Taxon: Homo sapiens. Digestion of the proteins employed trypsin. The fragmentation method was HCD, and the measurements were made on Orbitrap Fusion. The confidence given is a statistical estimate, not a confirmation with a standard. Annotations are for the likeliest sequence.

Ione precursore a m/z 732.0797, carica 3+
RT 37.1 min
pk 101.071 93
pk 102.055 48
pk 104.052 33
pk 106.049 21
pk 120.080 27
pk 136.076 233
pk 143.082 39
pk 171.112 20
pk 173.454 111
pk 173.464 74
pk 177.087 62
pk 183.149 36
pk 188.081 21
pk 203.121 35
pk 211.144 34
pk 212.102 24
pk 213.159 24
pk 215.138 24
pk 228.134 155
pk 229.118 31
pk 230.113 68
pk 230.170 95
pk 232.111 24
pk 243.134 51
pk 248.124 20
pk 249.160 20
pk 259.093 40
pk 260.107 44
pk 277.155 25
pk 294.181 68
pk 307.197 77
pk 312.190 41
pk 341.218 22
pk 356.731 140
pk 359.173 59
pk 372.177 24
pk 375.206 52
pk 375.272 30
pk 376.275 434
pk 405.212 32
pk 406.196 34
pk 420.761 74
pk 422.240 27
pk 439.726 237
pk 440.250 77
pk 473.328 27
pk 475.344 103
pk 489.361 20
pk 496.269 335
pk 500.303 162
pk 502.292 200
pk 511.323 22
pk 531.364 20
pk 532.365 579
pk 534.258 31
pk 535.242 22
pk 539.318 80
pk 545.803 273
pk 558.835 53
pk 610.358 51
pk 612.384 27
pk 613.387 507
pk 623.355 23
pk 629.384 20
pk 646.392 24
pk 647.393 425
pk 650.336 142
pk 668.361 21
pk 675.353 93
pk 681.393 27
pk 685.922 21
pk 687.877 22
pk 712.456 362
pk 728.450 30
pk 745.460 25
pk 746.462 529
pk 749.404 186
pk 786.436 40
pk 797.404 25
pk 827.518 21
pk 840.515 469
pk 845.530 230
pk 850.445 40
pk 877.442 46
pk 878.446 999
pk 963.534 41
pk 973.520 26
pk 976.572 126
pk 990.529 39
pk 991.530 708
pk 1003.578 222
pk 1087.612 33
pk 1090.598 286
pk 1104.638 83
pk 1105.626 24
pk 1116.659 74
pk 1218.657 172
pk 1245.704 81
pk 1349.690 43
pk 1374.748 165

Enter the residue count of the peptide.
Peptide length = 16 residues.

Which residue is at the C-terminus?
Lysine (K).

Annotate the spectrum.
376.275,y1
475.344,y2
532.365,y3
647.393,y4
746.462,y5
845.530,y6
976.572,y7
1104.638,y8
650.336,b4
749.404,b5
878.446,b6
991.530,b7
1090.598,b8
1218.657,b9
1349.690,b10
629.384,y4-H2O
728.450,y5-H2O
827.518,y6-H2O
1087.612,y8-NH3
973.520,b7-H2O
850.445,a6
963.534,a7
213.159,internal LV
215.138,internal EL-CO
228.134,internal VQ
229.118,internal EV
232.111,internal QM-CO
243.134,internal EL
260.107,internal QM
341.218,internal LVQ
359.173,internal VQM
101.071,imm(Q)
102.055,imm(E)
104.052,imm(M)
120.080,imm(F)
230.170,intact tag

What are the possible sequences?
[+229.1629]-GFSEVELVQMVVDGVK[+229.1629], almost certain, 99%

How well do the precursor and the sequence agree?
With a calculated m/z of 732.0780, the error comes to +2.4 ppm.

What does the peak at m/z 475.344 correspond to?
What appears at m/z 475.344 is y2, namely the last 2 residues (VK), charge 1+.

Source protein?
Creatine kinase B-type (CKB, P12277), residues 343 to 358.

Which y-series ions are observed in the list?
y1, y2, y3, y4, y5, y6, y7 and y8.